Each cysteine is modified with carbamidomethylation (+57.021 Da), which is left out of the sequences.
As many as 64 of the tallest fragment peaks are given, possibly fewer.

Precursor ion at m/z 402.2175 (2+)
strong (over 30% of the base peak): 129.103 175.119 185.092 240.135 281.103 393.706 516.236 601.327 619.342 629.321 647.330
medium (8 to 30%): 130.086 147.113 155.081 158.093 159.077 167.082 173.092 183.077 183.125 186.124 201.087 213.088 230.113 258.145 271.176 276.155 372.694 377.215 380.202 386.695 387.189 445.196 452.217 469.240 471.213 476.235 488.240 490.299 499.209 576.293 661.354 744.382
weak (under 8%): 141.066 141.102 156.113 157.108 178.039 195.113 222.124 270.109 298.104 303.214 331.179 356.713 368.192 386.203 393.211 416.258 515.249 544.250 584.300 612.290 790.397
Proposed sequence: RACGALR (prob. 0.99)
Modifications: only the fixed ones
Chemical formula: C31H58N14O9S
Precursor mass error: -3.4 ppm
Bonds covered: 6 of 6
Neutral mass: 802.420 Da
Residues the ladder does not order: none
Peaks accounted for: {"175.12": "y1 +R", "416.26": "y4 +GAL", "576.29": "y5 +C", "647.33": "y6 +A", "445.20": "b4", "516.24": "b5 +A", "629.32": "b6 +L", "157.11": "y1-H2O", "158.09": "y1-NH3", "271.18": "y2-NH3", "499.21": "b5-NH3", "612.29": "b6-NH3", "488.24": "a5", "601.33": "a6", "393.21": "prec-H2O++", "393.71": "prec-NH3++"}

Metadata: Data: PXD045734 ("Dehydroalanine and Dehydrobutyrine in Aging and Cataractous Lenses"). The sample material stems from Homo sapiens. Conditions of this sample: material: lens fiber cells; extract: urea-insoluble fraction. Proteins were cut into peptides with trypsin. Instrument used: Q Exactive. Fragmentation used: HCD.